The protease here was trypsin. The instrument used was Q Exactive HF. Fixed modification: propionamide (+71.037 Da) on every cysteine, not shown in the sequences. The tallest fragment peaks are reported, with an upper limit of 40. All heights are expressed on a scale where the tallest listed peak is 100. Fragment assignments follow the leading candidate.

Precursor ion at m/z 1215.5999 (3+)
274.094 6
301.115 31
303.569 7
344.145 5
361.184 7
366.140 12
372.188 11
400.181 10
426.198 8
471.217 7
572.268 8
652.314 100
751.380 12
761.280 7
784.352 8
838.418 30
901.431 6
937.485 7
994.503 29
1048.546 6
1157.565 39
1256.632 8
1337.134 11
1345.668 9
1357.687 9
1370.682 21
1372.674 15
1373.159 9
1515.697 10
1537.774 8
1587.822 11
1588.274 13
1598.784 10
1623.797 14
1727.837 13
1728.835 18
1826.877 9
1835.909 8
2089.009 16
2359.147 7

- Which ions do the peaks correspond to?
  y3 +EGR: 361.184
y6 +PGH: 652.314
y7 +V: 751.380
y8 +S: 838.418
y9 +V: 937.485
y10 +G: 994.503
y11 +Y: 1157.565
y12 +V: 1256.632
y13 +N: 1370.682
y15 +EV: 1598.784
y16 +E: 1727.837
y17 +V: 1826.877
y19 +DF: 2089.009
y26++: 1372.674
b3 +GEN: 301.115
b4 +V: 400.181
b5 +A: 471.217
b6 +T: 572.268
b9 +TEV: 901.431
b8-H2O: 784.352
a4: 372.188
y16 isotope: 1728.835

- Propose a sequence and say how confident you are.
  GENVATTEVADTVGLVDFVEEVNVYGVSVPGHEGR
P(correct): 0.99

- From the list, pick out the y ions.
  y3, y6, y7, y8, y9, y10, y11, y12, y13, y15, y16, y17, y19 and y26.